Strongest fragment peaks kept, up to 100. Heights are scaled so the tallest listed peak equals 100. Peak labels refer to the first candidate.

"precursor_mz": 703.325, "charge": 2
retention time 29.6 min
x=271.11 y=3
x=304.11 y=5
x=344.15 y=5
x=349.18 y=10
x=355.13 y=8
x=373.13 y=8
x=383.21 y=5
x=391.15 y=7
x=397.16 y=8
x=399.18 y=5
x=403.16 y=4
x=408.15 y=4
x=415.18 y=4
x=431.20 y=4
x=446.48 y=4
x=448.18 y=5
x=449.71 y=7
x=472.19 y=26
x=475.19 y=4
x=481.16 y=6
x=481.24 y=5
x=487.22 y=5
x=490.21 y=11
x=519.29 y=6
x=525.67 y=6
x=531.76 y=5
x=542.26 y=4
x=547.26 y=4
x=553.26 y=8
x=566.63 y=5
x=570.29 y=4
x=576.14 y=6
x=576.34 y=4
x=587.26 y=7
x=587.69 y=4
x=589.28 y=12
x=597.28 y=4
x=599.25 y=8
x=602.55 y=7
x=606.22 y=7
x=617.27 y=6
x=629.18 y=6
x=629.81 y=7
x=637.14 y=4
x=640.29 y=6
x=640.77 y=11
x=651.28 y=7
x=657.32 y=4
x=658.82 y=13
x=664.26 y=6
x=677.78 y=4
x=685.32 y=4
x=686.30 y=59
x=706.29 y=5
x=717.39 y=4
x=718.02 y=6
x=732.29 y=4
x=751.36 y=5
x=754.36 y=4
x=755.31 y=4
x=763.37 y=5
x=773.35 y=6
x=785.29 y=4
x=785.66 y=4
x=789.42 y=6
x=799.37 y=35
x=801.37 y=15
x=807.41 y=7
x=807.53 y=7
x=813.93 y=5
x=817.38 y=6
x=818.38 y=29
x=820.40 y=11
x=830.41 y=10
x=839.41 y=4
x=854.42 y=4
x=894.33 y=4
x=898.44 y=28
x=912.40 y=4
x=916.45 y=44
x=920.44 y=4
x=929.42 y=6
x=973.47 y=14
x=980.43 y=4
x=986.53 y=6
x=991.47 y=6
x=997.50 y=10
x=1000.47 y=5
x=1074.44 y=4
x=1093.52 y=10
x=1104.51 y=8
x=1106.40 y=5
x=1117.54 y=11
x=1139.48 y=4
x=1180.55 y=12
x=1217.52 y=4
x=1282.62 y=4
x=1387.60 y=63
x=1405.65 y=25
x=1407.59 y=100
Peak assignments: 349.18 -> y3 +SSR | 519.29 -> y5 +LG | 920.44 -> y9 | 991.47 -> y10 +A | 531.76 -> y11++ +A | 344.15 -> b3 +DVE | 415.18 -> b4 +A | 587.26 -> b6 +AT | 1000.47 -> b10 | 801.37 -> y8-H2O | 973.47 -> y10-H2O | 397.16 -> b4-H2O | 755.31 -> b8-NH3 | 1405.65 -> p
Candidates:
#1 DVEAATGQDLGSSR (0.90)
Chemical formula: C55H92N18O25
Monoisotopic mass: 1404.6481 Da
Share of listed intensity explained: 12%
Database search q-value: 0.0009
Measured neutral mass: 1404.635 Da
Order not fixed by the main ion series: D1-E3, G7-D9, S12-R14

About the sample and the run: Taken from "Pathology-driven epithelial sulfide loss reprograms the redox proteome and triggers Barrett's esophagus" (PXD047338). Species of origin: Homo sapiens. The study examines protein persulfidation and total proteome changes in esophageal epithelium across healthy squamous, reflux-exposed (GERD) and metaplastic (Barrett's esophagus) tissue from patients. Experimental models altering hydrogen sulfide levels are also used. Experimental condition: material: esophageal biopsy. Digestion: trypsin. Note that the instrument was timsTOF Pro 2.